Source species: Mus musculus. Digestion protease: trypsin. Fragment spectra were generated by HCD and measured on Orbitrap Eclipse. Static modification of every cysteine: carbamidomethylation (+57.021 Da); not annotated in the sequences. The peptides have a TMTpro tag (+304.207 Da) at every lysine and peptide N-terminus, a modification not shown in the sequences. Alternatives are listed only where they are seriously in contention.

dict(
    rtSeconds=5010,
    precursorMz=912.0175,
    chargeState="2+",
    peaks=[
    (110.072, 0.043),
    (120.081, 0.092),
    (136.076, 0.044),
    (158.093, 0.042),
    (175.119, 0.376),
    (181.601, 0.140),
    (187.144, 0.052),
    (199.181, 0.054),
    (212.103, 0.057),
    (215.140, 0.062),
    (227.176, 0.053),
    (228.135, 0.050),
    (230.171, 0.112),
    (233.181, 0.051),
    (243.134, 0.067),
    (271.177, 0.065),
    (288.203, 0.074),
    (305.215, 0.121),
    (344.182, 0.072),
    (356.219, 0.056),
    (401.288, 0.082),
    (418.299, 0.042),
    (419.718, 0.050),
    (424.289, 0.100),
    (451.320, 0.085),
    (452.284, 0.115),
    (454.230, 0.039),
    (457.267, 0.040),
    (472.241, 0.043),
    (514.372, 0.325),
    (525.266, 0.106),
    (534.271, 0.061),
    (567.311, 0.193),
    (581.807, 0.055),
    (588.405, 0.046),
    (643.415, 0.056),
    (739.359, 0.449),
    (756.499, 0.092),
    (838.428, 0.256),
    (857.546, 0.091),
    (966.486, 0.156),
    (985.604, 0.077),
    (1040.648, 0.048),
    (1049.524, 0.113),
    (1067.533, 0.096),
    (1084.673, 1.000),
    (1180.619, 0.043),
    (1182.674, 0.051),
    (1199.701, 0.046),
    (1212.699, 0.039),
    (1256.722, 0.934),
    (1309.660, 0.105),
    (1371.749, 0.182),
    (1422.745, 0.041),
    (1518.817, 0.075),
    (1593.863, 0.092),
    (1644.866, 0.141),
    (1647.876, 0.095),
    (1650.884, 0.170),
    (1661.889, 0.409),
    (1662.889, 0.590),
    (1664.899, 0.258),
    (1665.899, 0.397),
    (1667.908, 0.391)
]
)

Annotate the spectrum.
y1 = 175.119, y2 = 288.203, y3 = 401.288, y4 = 514.372, y5 = 643.415, y6 = 756.499, y7 = 857.546, y8 = 985.604, y9 = 1084.673, y10 = 1199.701, y11 = 1256.722, y12 = 1371.749, b1 = 452.284, b2 = 567.311, b4 = 739.359, b5 = 838.428, b6 = 966.486, b7 = 1067.533, b8 = 1180.619, b9 = 1309.660, b10 = 1422.745, y1-NH3 = 158.093, y2-NH3 = 271.177, y10-NH3 = 1182.674, b7-H2O = 1049.524, a1 = 424.289, int(TL-CO) = 187.144, int(LL-CO) = 199.181, int(TL) = 215.140, int(LL) = 227.176, int(VQ) = 228.135, int(LE) = 243.134, int(TLE) = 344.182, int(LEL) = 356.219, int(TLEL) = 457.267, int(QTLE) = 472.241, Imm-F = 120.081, cleaved tag = 305.215

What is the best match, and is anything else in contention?
FDGDVQTLELLLR (99%)

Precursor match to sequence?
Calc. m/z 912.0153, error +2.4 ppm.

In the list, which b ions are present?
b1, b2, b4, b5, b6, b7, b8, b9 and b10.